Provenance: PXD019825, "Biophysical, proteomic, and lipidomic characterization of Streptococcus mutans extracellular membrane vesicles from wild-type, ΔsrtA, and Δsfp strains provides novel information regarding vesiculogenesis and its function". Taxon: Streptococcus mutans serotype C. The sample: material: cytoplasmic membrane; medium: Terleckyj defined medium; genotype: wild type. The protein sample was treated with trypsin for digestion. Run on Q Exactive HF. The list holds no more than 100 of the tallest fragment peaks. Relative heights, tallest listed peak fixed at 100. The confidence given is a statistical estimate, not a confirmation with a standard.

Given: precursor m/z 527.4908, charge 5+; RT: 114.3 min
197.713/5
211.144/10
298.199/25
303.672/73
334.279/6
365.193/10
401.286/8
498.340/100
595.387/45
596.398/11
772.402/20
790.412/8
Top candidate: INHPIQSIFWIMKDDSLPPLIR
Probability: 0.60
Lower-ranked matches: something unlisted, 0.40
Peak annotations: 211.14: PI internal; 298.20: y5²⁺; 365.19: b3; 401.29: y3; 498.34: y4; 595.39: y5; 772.40: b7-H2O; 790.41: b7